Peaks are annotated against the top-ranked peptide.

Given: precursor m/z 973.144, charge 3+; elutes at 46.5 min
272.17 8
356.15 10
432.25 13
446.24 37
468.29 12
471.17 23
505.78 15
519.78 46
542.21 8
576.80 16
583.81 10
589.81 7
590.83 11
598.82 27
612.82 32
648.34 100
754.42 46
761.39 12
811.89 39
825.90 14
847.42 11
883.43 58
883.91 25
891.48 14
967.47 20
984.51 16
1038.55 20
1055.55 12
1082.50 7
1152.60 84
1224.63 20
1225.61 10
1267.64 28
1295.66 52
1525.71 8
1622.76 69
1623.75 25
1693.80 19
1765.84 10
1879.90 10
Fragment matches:
| m/z | ion |
|---|---|
| 272.17 | y2 |
| 468.29 | y4 |
| 984.51 | y10 |
| 1055.55 | y11 |
| 1152.60 | y12 |
| 576.80 | y12²⁺ |
| 1267.64 | y13 |
| 1525.71 | y15 |
| 1622.76 | y16 |
| 811.89 | y16²⁺ |
| 1693.80 | y17 |
| 847.42 | y17²⁺ |
| 1879.90 | y18 |
| 754.42 | b6 |
| 891.48 | b7 |
| 446.24 | b7²⁺ |
| 1038.55 | b8 |
| 519.78 | b8²⁺ |
| 1224.63 | b9 |
| 612.82 | b9²⁺ |
| 1295.66 | b10 |
| 648.34 | b10²⁺ |
| 761.39 | b12²⁺ |
| 825.90 | b13²⁺ |
| 1765.84 | b14 |
| 883.43 | b14²⁺ |
| 967.47 | b16²⁺ |
| 1082.50 | b18²⁺ |
| 356.15 | int. PEE |
| 471.17 | int. PEED |
Proposed peptide: RLIQQDHFWAPEEDPATEGGATPVPR [secure]
Modifications: none; Matched intensity: 85%; Cleavages seen: 14 of 25; Organism: Mus musculus; Measured neutral mass: 2916.410 Da; Order taken from the database: R1-D6, T17-E18, G19-T22, P23-V24, P25-R26

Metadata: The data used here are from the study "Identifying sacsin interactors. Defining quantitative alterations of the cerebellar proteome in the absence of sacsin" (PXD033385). The study covers Homo sapiens and Mus musculus. Sample conditions: strain: C57BL/6; material: cerebellum; genotype: wild type; extract: whole tissue lysate (8 M urea); method: Orbitrap Exploris 480. Peptides were produced with trypsin as the protease. The peptide ions were fragmented by HCD.